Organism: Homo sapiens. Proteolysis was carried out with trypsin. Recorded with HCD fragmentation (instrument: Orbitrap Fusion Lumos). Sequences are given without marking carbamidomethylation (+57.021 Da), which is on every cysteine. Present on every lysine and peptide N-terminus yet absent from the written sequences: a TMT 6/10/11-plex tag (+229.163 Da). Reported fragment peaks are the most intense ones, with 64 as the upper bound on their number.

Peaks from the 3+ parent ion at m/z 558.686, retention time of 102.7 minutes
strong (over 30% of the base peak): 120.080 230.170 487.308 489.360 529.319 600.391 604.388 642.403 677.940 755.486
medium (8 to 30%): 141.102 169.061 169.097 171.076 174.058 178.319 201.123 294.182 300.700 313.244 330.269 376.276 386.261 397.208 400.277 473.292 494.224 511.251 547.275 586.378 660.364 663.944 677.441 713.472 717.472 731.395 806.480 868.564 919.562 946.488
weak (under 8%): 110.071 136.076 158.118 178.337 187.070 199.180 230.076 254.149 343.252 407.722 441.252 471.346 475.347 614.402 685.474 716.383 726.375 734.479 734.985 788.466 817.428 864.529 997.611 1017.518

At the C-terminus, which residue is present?
The residue is threonine (T).

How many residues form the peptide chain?
Length: 11 residues.

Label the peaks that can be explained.
y4: 677.441
y5: 806.480
y6: 919.562
b2: 400.277
b3: 529.319
b4: 642.403
b5: 755.486
b6: 868.564
b7: 997.611
b8++: 677.940
b9++: 734.479
y5-H2O: 788.466
int. LEK: 600.391
int. LLEK: 713.472
tag ion: 230.170
b9++ iso1: 734.985

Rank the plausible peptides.
GIEILLEKLST
ID confidence: 99%

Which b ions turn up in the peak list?
b2, b3, b4, b5, b6, b7, b8 and b9.

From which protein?
Pumilio homolog 3 (PUM3, Q15397), residues 638 to 648.